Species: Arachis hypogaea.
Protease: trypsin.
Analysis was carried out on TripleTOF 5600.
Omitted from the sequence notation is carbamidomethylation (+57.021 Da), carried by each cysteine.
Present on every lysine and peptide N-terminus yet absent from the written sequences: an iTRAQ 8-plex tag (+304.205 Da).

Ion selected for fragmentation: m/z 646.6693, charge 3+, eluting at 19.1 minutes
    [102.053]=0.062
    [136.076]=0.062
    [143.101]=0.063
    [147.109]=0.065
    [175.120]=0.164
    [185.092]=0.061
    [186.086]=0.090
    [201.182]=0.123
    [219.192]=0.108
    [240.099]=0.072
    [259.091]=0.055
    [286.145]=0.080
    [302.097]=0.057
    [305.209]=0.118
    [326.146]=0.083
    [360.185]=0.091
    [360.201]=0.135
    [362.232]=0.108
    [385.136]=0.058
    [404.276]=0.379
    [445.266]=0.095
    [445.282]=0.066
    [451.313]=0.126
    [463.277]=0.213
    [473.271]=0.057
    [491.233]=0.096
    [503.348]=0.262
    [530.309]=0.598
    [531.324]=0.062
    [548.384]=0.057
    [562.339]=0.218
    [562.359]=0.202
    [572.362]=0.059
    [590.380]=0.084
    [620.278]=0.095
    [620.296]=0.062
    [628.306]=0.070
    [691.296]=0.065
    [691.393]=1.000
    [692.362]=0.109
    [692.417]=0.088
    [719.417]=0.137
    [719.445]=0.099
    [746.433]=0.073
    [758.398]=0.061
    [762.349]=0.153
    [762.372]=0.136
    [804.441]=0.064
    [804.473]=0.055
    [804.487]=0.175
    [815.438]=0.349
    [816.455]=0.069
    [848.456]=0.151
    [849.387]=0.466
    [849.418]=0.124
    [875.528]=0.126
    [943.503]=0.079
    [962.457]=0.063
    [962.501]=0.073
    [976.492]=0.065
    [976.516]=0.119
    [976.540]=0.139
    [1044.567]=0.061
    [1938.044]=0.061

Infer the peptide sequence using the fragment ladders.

The precursor at m/z 646.6693, charge 3+, has a neutral mass of 1936.986 Da.

The y ions, taken from the C-terminus, build up from water plus a proton (19.018):
y1 175.120: +156.102 = R
y3 360.201: +185.081 = tentatively A + N, or G + Q, order unknown
y4 491.233: +131.032 = M
y5 620.278: +129.045 = E
y7 762.349: +142.071 = perhaps A + A
y8 849.387: +87.038 = S
y9 962.457: +113.070 = L/I
Final y -> MH+: 975.54 = unidentified residues

With a proton (1.007) as the starting point, the b ladder from the N-terminus reads:
b1 404.276: +403.269 = V with the terminal +304.21
b2 503.348: +99.072 = V
b3 590.380: +87.032 = S
b4 719.417: +129.037 = E
b5 848.456: +129.039 = E
b6 976.516: +128.060 = Q

From these steps alone: VVSEEQLS[142.071]EM[185.081]R. I and L are not distinguished.

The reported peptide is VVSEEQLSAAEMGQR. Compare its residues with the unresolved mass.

Gap 142.071 -> AA (142.074)
Gap 185.081 -> GQ (185.080)
Peptide mass: 1936.983 Da (calculated).

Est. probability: 0.99
Fragment ions: 175.120: y1 | 360.201: y3 | 491.233: y4 | 620.278: y5 | 762.349: y7 | 849.387: y8 | 962.457: y9 | 404.276: b1 | 503.348: b2 | 590.380: b3 | 719.417: b4 | 848.456: b5 | 976.516: b6 | 286.145: y2-NH3 | 572.362: b3-H2O | 102.053: E immonium | 305.209: tag ion